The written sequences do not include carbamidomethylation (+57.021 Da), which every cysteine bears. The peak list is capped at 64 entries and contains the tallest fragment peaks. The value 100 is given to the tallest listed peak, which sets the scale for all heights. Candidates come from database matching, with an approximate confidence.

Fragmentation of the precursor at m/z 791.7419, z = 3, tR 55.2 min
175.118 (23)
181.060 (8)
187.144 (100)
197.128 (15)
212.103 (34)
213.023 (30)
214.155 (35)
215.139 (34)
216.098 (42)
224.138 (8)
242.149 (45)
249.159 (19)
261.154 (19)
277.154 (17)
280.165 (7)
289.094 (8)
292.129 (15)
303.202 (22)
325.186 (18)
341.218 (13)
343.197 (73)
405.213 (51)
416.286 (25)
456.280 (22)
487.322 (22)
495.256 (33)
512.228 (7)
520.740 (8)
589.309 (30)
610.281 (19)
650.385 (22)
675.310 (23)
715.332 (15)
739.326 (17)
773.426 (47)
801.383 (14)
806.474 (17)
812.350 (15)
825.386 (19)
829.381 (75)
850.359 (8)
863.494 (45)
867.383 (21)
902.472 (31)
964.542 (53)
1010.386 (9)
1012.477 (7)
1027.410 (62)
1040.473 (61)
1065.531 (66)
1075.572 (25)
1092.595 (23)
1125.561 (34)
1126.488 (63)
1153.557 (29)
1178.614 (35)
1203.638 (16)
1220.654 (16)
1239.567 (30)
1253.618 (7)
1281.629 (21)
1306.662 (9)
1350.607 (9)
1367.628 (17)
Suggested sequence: SQLDRDNPNIQQTGGVYALGVK
Probability: 0.99
Other possibilities: nothing close
Elemental formula: C101H165N31O35
Monoisotopic mass: 2372.2084 Da
Error: -1.9 ppm
Explained intensity: 41%
Cleavages seen: 13 of 21
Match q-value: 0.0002
Taxon: Dreissena polymorpha
Labelled peaks: b2 at 216.098 | ALG internal at 242.149 | y3 at 303.202 | PNI internal at 325.186 | ALGV internal at 341.218 | YALG internal at 405.213 | y4 at 416.286 | y5 at 487.322 | b9-NH3 2+ at 512.228 | b9 2+ at 520.740 | y6 at 650.385 | b6 at 715.332 | a7 at 801.383 | y8 at 806.474 | b7-NH3 at 812.350 | b7 at 829.381 | y9 at 863.494 | y10 at 964.542 | a9 at 1012.477 | b9 at 1040.473 | y11-NH3 at 1075.572 | y11 at 1092.595 | a10 at 1125.561 | b10 at 1153.557 | y12-NH3 at 1203.638 | y12 at 1220.654

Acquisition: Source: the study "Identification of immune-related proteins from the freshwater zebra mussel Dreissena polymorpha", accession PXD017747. Organism of origin: Dreissena polymorpha. The digesting enzyme was trypsin. Acquired on Q Exactive HF.